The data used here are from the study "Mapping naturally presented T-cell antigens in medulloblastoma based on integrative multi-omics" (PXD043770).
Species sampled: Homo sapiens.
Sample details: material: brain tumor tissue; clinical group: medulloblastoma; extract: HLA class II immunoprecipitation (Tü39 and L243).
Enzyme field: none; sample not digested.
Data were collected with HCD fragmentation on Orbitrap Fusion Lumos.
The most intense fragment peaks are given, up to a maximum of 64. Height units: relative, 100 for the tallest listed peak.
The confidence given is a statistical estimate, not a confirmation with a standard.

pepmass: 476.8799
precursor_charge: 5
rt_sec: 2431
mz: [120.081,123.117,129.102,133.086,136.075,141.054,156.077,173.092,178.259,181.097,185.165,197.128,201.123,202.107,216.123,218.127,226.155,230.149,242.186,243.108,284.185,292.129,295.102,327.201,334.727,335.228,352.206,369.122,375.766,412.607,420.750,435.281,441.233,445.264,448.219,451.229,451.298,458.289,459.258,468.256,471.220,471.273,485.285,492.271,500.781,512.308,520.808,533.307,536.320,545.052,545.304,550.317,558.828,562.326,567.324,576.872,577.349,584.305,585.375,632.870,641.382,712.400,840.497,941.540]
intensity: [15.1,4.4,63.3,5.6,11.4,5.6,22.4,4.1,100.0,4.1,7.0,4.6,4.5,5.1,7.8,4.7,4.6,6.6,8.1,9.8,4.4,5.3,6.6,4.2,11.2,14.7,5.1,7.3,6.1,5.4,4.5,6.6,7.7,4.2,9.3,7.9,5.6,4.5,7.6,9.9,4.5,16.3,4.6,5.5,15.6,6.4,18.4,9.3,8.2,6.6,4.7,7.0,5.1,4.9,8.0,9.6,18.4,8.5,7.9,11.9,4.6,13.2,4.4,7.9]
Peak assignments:
* 136.075 = Imm-Y
* 156.077 = y1
* 242.186 = b2
* 243.108 = y2
* 420.750 = y7++
* 468.256 = internal-PKGGQ
* 471.220 = y4
* 471.273 = y8++
* 492.271 = b9-NH3++
* 500.781 = b9++
* 520.808 = y9++
* 533.307 = b4
* 550.317 = b10++
* 567.324 = internal-PKGGQV
* 577.349 = y10++
* 584.305 = y5
* 632.870 = y11-NH3++
* 641.382 = y11++
* 712.400 = y6
* 840.497 = y7
* 941.540 = y8
What it could be:
- IKYQPKGGQVQIVTKKIDLSH [0.99]
Mods: none | Elemental formula: C108H182N30O30 | Calculated monoisotopic mass: 2379.3638 Da | Precursor error: -0.3 ppm | Intensity explained: 34% | Cleavages seen: 13 of 20 | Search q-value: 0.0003 | From protein: Microtubule-associated protein 2 (MAP2, P11137) | Position in protein: 1683-1703 | Species: Homo sapiens | Precursor neutral mass: 2379.363 Da